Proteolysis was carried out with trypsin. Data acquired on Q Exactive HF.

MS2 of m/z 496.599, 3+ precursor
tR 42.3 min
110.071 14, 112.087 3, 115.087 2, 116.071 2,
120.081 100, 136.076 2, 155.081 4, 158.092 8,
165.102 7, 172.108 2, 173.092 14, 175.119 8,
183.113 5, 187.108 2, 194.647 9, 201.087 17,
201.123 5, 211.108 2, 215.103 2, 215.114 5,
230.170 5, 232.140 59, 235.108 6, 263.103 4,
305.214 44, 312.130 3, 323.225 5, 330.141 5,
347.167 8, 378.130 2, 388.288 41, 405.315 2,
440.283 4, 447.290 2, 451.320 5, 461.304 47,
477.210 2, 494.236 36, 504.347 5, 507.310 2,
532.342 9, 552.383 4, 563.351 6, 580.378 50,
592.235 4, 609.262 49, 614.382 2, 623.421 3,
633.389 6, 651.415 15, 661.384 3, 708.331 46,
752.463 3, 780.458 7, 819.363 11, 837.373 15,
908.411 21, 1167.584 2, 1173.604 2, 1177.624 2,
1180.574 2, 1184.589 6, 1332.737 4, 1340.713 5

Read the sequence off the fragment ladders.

From precursor m/z 496.599 and charge 3+, the neutral mass comes to 1486.775 Da.

y-ion series, C-terminus onward, starting at 19.018 (water plus a proton):
y1 175.119: +156.101 = R
y2 232.140: +57.021 = G
y3 347.167: +115.027 = D
y4 494.236: +147.069 = F
y5 609.262: +115.026 = D
y6 708.331: +99.069 = V
y7 837.373: +129.042 = E
y8 908.411: +71.038 = A
y9 1340.713: +432.302 = K(+304.21)
Interval from the last y ion to the full peptide (MH+): 147.07 = F

b-ion ladder, read starting at the N-terminus, from a single proton (1.007):
b2 580.378: +579.371 = a mass that would fit F + K(+304.21)
b3 651.415: +71.037 = A
b4 780.458: +129.043 = E

Sequence matched: FK[+304.2071]AEVDFDGR (theoretical mass 1486.774 Da).

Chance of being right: 0.99
Explained peaks: 112.09 -> Imm-R-NH3, 120.08 -> Imm-F, 158.09 -> y1-NH3, 173.09 -> internal AE-CO, 175.12 -> y1, 187.11 -> internal VD-CO, 201.09 -> internal AE, 215.10 -> internal VD, 215.11 -> y2-NH3, 232.14 -> y2, 235.11 -> internal DF-CO, 263.10 -> internal DF, 305.21 -> cleaved tag, 330.14 -> y3-NH3, 347.17 -> y3, 378.13 -> internal DFD, 477.21 -> y4-NH3, 494.24 -> y4, 504.35 -> internal K[+304.2071]A, 552.38 -> a2, 563.35 -> b2-NH3, 580.38 -> b2, 592.24 -> y5-NH3, 609.26 -> y5, 623.42 -> a3, 633.39 -> internal K[+304.2071]AE, 651.42 -> b3, 708.33 -> y6, 752.46 -> a4, 780.46 -> b4, 819.36 -> y7-H2O, 837.37 -> y7, 908.41 -> y8, 1340.71 -> y9